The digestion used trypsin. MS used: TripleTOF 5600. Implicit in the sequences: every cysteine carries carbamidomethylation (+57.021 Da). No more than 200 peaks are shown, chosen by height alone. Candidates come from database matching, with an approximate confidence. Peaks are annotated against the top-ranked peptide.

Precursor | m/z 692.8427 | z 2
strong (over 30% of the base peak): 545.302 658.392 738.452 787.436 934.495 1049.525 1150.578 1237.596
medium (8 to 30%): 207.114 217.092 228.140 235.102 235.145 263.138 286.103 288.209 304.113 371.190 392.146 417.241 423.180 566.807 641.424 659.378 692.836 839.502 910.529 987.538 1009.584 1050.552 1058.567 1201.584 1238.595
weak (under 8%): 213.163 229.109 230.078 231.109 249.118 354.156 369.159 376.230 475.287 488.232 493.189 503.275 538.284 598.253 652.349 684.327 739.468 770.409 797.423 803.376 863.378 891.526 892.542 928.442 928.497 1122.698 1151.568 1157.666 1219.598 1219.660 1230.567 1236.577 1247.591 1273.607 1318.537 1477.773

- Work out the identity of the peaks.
  y6 787.44
y5 658.39
y7 934.50
y9 1150.58
y8 1049.53
y4 545.30
y10 1237.60
a2 207.11
y2 288.21
internal-DFE 392.15
y10 isotope 1238.60
y3 417.24
internal-STD 304.11
internal-STD-H2O 286.10
internal-ELQ 371.19
b5 598.25
y6-NH3 770.41
y10-H2O 1219.60
precursor-NH3^2+ 684.33

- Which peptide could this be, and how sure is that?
  FSTDFELQELR (0.99)

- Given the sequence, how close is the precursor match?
  +2.7 ppm, based on a calculated m/z of 692.8408.